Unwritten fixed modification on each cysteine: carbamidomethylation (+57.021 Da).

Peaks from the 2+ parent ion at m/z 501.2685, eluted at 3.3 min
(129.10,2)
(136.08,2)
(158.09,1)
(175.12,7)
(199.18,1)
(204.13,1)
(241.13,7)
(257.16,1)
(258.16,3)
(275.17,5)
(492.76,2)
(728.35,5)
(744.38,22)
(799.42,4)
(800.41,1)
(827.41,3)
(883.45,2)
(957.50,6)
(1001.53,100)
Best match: TRPNMGAVR
Reliability: 90%
Modifications: none; Elemental formula: C40H72N16O12S; Mass error: -1.2 ppm; Bonds covered: 3 of 8; Residues the ladder does not order: T1-R2, P3-A7
Marked peaks: 158.09 -> y(1)-NH3+; 175.12 -> y(1)+; 241.13 -> b(2)-NH3+; 257.16 -> y(2)-NH3+; 258.16 -> b(2)+; 492.76 -> precursor-NH3++; 728.35 -> b(7)+; 744.38 -> y(7)+; 799.42 -> a(8)+; 827.41 -> b(8)+; 883.45 -> y(8)-NH3+; 1001.53 -> precursor+

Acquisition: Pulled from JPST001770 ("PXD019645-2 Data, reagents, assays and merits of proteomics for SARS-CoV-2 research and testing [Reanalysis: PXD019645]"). Digested with trypsin. Data were collected on Orbitrap Fusion Lumos.